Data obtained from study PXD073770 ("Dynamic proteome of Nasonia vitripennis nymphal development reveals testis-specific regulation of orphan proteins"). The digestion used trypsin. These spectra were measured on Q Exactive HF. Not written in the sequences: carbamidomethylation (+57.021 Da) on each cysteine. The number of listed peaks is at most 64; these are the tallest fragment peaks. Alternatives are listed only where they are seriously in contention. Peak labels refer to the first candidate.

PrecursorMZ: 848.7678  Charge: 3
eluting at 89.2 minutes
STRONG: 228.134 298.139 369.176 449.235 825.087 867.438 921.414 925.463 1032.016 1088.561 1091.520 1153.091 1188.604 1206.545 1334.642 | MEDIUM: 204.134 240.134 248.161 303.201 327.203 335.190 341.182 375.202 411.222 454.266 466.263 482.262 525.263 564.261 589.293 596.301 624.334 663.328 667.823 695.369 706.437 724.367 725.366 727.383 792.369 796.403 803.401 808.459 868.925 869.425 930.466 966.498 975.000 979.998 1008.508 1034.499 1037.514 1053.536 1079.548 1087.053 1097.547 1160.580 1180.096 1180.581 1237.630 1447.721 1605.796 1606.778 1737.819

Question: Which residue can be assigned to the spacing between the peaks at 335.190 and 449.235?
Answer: gap=114.045; residue=asparagine (N); residue mass=114.043

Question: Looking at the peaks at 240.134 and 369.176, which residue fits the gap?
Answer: The step is 129.042; glutamate (E) has residue mass 129.043 and matches it.

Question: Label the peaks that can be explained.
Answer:
| m/z | ion |
|---|---|
| 248.161 | y2 +TK |
| 335.190 | y3 +S |
| 449.235 | y4 +N |
| 564.261 | y5 +D |
| 663.328 | y6 +V |
| 792.369 | y7 +E |
| 921.414 | y8 +E |
| 1034.499 | y9 +I |
| 1091.520 | y10 +G |
| 1206.545 | y11 +D |
| 1334.642 | y12 +K |
| 667.823 | y12²⁺ |
| 1447.721 | y13 +I |
| 724.367 | y13²⁺ |
| 1605.796 | y15 +SA |
| 803.401 | y15²⁺ |
| 868.925 | y16²⁺ +M |
| 925.463 | y17²⁺ +L |
| 975.000 | y18²⁺ +V |
| 1032.016 | y19²⁺ +N |
| 1088.561 | y20²⁺ +L |
| 1153.091 | y21²⁺ +E |
| 1188.604 | y22²⁺ +A |
| 825.087 | y23³⁺ +P |
| 240.134 | b3 +APA |
| 369.176 | b4 +E |
| 482.262 | b5 +L |
| 596.301 | b6 +N |
| 695.369 | b7 +V |
| 808.459 | b8 +L |
| 727.383 | b14²⁺ |
| 1180.096 | y22-NH3²⁺ |
| 1008.508 | b10-H2O |
| 1079.548 | b11-H2O |
| 341.182 | a4 |
| 454.266 | a5 |
| 228.134 | internal LN |
| 298.139 | internal PAE |
| 327.203 | internal LNV |
| 411.222 | internal PAEL |
| 525.263 | internal PAELN |
| 624.334 | internal PAELNV |
| 869.425 | y16²⁺ M+1 |

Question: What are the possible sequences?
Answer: APAELNVLMSAIKDGIEEVDNSTK (99%)